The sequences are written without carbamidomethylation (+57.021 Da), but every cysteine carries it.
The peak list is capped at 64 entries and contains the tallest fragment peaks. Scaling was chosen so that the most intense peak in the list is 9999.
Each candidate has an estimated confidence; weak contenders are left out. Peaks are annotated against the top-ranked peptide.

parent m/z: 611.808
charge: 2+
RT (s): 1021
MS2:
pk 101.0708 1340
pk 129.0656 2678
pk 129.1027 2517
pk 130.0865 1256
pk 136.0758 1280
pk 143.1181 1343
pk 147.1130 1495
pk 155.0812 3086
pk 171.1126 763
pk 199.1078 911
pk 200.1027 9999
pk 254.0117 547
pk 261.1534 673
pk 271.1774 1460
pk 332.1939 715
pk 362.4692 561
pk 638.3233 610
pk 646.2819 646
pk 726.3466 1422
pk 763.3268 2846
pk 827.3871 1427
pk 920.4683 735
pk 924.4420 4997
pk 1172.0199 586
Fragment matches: 101.07 is a2; 129.07 is b2; 129.10 is y1-H2O; 130.09 is y1-NH3; 136.08 is immonium Y; 143.12 is int. AV-CO; 147.11 is y1; 171.11 is int. AV; 199.11 is int. PT; 200.10 is b3; 261.15 is y2; 332.19 is y3; 726.35 is y7; 827.39 is y8; 924.44 is y9
ID: GAAVPTSGSYANK
Match confidence: near certain
Also possible: n/a
Modifications: none
Formula: C52H83N15O19
Calculated mass: 1221.5990 Da
Explained intensity: 75%
Bonds covered: 8 of 12
Stretches of unproven order: G1-A2, S7-Y10

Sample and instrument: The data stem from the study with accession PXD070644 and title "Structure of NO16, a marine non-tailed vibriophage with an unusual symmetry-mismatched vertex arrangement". The study's record names Vibrio anguillarum and Elsinorevirus NO16. Sample details: material: SDS-PAGE gel band (60 kDa) of purified phage preparation; extract: in-gel trypsin digestion. Digestion was done with trypsin. Setup: Orbitrap Exploris 240, HCD.